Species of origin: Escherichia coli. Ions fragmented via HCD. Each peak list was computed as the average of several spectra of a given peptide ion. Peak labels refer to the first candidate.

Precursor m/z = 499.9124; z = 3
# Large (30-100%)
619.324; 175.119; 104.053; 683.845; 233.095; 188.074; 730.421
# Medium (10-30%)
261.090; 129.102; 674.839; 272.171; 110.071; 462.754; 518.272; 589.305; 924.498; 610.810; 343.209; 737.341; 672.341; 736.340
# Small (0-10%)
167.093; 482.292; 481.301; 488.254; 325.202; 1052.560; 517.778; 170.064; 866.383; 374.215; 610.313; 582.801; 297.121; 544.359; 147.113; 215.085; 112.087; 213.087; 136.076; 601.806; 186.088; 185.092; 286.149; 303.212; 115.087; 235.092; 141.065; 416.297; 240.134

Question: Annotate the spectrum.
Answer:
175.119: y1
303.212: y2
416.297: y3
544.359: y4
730.421: y6
924.498: y7
462.754: y7(2+)
1052.560: y8
619.324: y10(2+)
683.845: y11(2+)
261.090: b2
517.778: y8-H2O(2+)
518.272: y8-NH3(2+)
610.313: y10-H2O(2+)
610.810: y10-NH3(2+)
674.839: y11-H2O(2+)
233.095: a2
186.088: GQ internal
104.053: M immonium
110.071: H immonium
112.087: R-NH3 immonium

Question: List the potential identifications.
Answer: MEGQQH[Carbamidomethyl]GEQLKR
Confidence: 0.95
Alternative assignments: none in contention

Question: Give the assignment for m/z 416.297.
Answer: The peak at m/z 416.297 is assigned to y3, which represents the last 3 residues (LKR), charge 1+.

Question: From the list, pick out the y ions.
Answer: y1, y2, y3, y4, y6, y7, y8, y10 and y11.

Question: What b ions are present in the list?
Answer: b2.